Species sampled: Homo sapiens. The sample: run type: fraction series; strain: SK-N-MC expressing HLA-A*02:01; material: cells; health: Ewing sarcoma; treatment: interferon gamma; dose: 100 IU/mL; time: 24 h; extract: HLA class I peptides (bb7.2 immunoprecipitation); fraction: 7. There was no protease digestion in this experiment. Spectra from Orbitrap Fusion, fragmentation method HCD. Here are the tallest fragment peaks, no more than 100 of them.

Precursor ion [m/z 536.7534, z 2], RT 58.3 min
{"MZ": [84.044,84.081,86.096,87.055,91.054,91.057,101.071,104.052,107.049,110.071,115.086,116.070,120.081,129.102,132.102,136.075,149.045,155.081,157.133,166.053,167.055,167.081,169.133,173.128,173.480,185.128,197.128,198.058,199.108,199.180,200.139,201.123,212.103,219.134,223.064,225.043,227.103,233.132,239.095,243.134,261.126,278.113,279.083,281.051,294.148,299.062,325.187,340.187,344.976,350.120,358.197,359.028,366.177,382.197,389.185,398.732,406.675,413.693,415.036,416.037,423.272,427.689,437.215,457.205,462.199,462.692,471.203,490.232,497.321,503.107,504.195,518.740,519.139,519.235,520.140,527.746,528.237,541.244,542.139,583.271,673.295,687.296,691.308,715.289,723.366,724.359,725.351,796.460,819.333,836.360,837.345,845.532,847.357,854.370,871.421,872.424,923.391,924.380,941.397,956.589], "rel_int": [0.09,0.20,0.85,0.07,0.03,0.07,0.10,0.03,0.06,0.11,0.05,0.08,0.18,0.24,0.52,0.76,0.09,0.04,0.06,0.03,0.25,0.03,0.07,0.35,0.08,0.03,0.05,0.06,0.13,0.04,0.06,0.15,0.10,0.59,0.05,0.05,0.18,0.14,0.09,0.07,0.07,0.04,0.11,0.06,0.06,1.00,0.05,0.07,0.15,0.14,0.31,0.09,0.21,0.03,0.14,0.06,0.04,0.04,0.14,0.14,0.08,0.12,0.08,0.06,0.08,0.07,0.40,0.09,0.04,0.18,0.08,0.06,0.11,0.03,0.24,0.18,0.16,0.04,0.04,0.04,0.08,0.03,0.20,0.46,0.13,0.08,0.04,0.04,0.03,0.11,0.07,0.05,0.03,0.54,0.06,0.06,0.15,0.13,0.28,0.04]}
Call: M(ox)LQTSNYSL, probability 99%
Formula: C45H73N11O17S; Calculated mass: 1071.4907 Da; Mass error: +1.5 ppm; Cleavages seen: 6 of 8; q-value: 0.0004; Source protein: Transmembrane protein 138 (TMEM138, Q9NPI0); Position in protein: 1-9; Protein's organism: Homo sapiens; Neutral mass: 1071.492 Da; Order not fixed by the main ion series: M1-L2, S5-N6
Explained peaks:
- 132.102: y1
- 219.134: y2
- 382.197: y3
- 583.271: y5
- 261.126: b2
- 389.185: b3
- 490.232: b4
- 691.308: b6
- 854.370: b7
- 941.397: b8
- 201.123: y2-H2O
- 197.128: b2-CH4SO
- 325.187: b3-CH4SO
- 673.295: b6-H2O
- 836.360: b7-H2O
- 837.345: b7-NH3
- 923.391: b8-H2O
- 924.380: b8-NH3
- 233.132: a2
- 527.746: precursor-H2O 2+
- 528.237: precursor-NH3 2+
- 84.044: imm. Q-NH3
- 86.096: imm. L/I
- 87.055: imm. N
- 101.071: imm. Q
- 104.052: imm. M
- 136.075: imm. Y